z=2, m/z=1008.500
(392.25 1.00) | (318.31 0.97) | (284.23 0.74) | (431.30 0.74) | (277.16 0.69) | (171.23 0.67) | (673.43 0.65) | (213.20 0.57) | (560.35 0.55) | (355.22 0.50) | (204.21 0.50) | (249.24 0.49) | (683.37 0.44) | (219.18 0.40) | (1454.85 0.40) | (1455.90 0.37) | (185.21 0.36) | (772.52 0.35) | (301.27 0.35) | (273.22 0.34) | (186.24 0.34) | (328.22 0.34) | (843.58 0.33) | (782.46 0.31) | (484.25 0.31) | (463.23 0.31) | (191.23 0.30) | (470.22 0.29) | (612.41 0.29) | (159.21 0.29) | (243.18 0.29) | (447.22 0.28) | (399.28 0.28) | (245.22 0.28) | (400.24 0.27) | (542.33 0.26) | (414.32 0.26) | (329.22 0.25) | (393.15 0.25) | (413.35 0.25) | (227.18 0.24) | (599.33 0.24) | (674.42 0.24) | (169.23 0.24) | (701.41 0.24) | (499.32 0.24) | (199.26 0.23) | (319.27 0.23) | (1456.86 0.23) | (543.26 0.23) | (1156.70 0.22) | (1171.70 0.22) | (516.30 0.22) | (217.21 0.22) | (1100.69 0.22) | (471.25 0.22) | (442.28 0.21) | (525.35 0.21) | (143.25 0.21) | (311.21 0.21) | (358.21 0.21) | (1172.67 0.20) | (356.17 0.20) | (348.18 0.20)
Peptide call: VAFEDPDAAEQAVLELNGK
Probability: 99%
Mods: none
Calculated monoisotopic mass: 2014.9848 Da
Protein: Polyadenylate-binding protein (LOC412602, A0A7M7LMV6)
Species: Apis mellifera
Cleavage: one end was not made by the enzyme
Annotation:
  143.25 a2
  171.23 b2
  204.21 y2
  318.31 y3 or b3
  413.35 y4-H2O
  414.32 y4-NH3
  431.30 y4
  447.22 b4
  542.33 y5-H2O
  560.35 y5
  673.43 y6
  674.42 y6 13C
  772.52 y7
  843.58 y8
  1100.69 y10
  1171.70 y11
  1172.67 y11 13C
  1454.85 y14
  1455.90 y14 13C

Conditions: Sampled organism(s): Apis mellifera. Enzyme used for proteolysis: trypsin. How were the spectra acquired? On Orbitrap Exploris 240, using HCD. MS2 resolution: low (0.5 m/z tolerance).